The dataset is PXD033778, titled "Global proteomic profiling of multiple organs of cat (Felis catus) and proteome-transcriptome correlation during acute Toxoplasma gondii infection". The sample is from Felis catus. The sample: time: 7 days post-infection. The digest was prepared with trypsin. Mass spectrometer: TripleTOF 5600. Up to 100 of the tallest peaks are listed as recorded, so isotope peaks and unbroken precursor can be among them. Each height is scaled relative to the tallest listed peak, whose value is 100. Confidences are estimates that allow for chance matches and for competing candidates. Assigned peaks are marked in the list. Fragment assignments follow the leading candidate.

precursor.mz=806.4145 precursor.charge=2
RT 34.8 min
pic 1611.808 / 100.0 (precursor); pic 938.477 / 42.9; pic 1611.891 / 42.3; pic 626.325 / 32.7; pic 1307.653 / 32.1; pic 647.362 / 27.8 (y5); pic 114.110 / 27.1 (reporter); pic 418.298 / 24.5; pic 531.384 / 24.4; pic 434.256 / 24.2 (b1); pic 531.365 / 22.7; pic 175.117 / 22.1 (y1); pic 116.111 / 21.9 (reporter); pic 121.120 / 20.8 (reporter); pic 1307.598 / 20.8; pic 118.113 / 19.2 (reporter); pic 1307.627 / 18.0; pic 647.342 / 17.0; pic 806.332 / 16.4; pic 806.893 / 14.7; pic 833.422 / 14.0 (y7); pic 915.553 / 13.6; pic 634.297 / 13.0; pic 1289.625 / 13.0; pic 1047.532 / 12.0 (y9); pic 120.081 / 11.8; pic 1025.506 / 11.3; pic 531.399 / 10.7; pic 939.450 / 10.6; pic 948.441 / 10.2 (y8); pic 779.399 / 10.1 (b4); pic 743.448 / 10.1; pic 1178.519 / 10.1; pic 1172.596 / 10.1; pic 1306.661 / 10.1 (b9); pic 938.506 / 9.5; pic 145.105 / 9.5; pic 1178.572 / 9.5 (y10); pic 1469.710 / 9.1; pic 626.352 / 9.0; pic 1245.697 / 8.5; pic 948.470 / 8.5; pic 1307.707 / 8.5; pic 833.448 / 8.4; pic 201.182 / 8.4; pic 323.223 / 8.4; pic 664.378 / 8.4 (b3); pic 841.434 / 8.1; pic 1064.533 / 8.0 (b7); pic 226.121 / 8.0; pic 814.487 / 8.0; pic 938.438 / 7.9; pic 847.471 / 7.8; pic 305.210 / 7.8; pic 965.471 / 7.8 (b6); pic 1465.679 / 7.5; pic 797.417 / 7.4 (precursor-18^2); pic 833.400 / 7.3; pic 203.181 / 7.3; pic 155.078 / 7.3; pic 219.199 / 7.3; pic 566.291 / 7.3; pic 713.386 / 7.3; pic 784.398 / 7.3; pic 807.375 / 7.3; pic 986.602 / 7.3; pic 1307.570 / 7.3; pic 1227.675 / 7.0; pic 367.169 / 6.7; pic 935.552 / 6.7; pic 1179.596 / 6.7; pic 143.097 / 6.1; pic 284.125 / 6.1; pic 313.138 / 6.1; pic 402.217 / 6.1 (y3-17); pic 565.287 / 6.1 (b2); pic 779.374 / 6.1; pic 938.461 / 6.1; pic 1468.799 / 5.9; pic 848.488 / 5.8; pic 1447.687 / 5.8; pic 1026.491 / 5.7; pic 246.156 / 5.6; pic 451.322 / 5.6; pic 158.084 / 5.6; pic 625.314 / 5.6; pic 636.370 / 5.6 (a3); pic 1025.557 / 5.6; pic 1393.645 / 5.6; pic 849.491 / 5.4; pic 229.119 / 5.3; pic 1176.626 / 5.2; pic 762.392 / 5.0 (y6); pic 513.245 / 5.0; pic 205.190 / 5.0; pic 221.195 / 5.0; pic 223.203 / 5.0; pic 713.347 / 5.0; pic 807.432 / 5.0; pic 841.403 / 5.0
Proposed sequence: [+304.2054]-EMVDADVELMR (0.99)
Calculated mass: 1610.7951 Da | Share of listed intensity explained: 32% | Protein: GDP-mannose 4,6-dehydratase (GMDS, A0ABI7ZR90) | Residues: 390-400 | Organism: Felis catus